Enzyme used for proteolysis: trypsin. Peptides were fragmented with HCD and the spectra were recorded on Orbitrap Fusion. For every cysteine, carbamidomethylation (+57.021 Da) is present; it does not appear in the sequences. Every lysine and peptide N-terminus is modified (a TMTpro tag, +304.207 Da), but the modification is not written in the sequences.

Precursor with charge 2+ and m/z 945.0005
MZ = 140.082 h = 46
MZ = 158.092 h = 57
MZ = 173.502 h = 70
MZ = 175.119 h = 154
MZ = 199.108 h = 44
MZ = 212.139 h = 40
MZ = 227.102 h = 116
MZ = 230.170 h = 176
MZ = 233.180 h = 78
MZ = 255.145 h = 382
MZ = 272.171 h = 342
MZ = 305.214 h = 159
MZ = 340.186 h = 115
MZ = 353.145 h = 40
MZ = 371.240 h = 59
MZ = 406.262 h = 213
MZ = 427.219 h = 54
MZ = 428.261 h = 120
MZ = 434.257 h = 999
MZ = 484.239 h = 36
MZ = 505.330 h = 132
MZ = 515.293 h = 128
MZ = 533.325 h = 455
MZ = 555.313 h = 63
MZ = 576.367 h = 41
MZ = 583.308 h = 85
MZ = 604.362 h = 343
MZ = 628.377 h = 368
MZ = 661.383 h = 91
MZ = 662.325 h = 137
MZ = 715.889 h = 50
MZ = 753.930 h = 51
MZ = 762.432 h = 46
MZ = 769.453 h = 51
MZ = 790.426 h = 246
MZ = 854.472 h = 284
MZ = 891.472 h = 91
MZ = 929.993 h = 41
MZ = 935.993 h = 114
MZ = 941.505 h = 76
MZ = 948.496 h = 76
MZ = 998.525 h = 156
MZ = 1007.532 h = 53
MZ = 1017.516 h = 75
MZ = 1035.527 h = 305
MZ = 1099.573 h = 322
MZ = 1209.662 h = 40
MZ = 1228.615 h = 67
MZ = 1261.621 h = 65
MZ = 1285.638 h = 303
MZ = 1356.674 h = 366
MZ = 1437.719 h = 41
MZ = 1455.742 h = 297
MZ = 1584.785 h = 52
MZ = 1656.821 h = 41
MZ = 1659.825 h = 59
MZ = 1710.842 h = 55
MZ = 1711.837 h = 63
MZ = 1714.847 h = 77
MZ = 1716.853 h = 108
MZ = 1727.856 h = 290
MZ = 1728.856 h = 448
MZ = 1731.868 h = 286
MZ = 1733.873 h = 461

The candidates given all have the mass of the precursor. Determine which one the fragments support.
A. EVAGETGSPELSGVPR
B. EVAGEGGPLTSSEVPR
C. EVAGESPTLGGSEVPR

Candidate A, EVAGETGSPELSGVPR. For the b and y ions, the match counts are 23 for A, 13 for B and 13 for C.

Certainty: very high
Ion assignments:
mz,ion
175.119,y1 +R
272.171,y2 +P
371.240,y3 +V
428.261,y4 +G
515.293,y5 +S
628.377,y6 +L
854.472,y8 +PE
941.505,y9 +S
998.525,y10 +G
1099.573,y11 +T
1228.615,y12 +E
1285.638,y13 +G
1356.674,y14 +A
1455.742,y15 +V
434.257,b1 +E
533.325,b2 +V
604.362,b3 +A
661.383,b4 +G
790.426,b5 +E
891.472,b6 +T
948.496,b7 +G
1035.527,b8 +S
1261.621,b10 +PE
158.092,y1-NH3
255.145,y2-NH3
1017.516,b8-H2O
406.262,a1
505.330,a2
576.367,a3
762.432,a5
1007.532,a8
935.993,p-H2O++
199.108,int PE-CO
227.102,int PE
340.186,int PEL
427.219,int SPEL
484.239,int PELSG
583.308,int PELSGV
305.214,tag ion